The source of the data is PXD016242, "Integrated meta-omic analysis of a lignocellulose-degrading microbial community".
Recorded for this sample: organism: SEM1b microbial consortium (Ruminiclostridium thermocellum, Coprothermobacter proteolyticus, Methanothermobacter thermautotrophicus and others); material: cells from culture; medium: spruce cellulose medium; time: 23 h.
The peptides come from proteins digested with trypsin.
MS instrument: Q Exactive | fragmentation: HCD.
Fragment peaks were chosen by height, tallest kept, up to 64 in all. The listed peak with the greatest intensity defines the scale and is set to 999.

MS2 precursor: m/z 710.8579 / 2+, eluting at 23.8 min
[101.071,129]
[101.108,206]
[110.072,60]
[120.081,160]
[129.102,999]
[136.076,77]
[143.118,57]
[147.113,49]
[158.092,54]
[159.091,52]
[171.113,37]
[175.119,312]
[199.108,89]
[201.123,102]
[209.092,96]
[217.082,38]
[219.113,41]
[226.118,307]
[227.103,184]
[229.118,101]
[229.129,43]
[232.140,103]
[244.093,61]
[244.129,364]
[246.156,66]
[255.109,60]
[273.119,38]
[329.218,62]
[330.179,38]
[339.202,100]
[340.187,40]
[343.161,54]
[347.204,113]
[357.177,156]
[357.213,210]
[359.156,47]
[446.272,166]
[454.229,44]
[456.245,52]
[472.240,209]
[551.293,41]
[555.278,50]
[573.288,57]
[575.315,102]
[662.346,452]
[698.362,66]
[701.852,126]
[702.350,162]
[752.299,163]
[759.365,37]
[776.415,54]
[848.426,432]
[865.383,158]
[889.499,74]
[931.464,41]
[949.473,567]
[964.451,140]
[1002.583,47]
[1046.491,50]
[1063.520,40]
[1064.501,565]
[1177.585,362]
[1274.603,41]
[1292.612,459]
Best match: KDIDTWSEVTAR
Match confidence: very strong, 99%
Alternatives: nothing close
Chemical formula: C61H97N17O22 | Intensity explained: 67% | Cleavages seen: 11 of 11 | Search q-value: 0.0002 | Protein's organism: Acetivibrio thermocellus
Interpreted peaks: 949.473 y8, 1064.501 y9, 1292.612 y11, 662.346 y6, 848.426 y7, 244.129 b2, 1177.585 y10, 175.119 y1, 226.118 b2-H2O, 357.213 b3, 472.240 b4, 101.108 a1, 227.103 b2-NH3, 446.272 y4, 702.350 precursor-NH3++, 701.852 precursor-H2O++, 347.204 y3, 201.123 internal VT, 575.315 y5, 229.118 internal DI, 339.202 b3-H2O, 246.156 y2, 329.218 a3, 573.288 b5, 158.092 y1-NH3, 159.091 immonium W, 555.278 b5-H2O, 1046.491 y9-H2O, 454.229 b4-H2O, 229.129 y2-NH3, 1274.603 y11-H2O, 931.464 y8-H2O, 340.187 b3-NH3, 217.082 internal DT, 330.179 y3-NH3, 759.365 b6